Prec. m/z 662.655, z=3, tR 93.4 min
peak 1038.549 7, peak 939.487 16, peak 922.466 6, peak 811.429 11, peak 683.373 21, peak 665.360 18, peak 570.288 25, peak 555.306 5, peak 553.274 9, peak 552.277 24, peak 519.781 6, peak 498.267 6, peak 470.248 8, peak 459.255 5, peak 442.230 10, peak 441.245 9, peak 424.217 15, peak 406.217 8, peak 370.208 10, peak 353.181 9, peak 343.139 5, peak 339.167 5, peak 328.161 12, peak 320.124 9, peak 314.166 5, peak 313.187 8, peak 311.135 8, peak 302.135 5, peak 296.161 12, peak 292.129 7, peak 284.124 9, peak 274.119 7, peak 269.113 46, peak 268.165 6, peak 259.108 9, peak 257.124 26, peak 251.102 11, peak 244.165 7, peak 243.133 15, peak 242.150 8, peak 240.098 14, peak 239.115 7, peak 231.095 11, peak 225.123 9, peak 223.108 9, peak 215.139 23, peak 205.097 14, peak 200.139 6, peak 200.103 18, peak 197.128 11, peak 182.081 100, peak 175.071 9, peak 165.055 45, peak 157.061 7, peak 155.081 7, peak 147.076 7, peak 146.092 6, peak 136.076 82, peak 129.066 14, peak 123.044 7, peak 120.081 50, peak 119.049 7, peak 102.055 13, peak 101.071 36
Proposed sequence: ELAQQIQQVATEFGSSSY
Estimated confidence: confident, 99%
PTMs: none
Chemical formula: C86H132N22O32
Explained intensity: 75%
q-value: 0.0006
Neutral mass: 1984.943 Da
Ions assigned:
immonium Q 101.071
a1 102.055
immonium F 120.081
immonium Y 136.076
internal SS-CO 147.076
internal SS-H2O 157.061
internal SS 175.071
y1 182.081
internal AQ 200.103
internal FG 205.097
a2 215.139
b2-H2O 225.123
internal TE 231.095
internal QI 242.150
b2 243.133
y2-H2O 251.102
internal QQ 257.124
y2 269.113
internal FGS-H2O 274.119
internal ATE-H2O 284.124
internal FGS 292.129
b3-H2O 296.161
internal ATE 302.135
internal LAQ 313.187
internal AQQ 328.161
internal QQI 370.208
b4-H2O 424.217
internal LAQQ 441.245
b4 442.230
internal QQIQ 498.267
b5-H2O 552.277
b5 570.288
b6-H2O 665.360
b6 683.373
b7 811.429
b8-NH3 922.466
b8 939.487
b9 1038.549

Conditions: The specimen is from Drosophila melanogaster. Digestion was done with trypsin. Acquired on Q Exactive with HCD.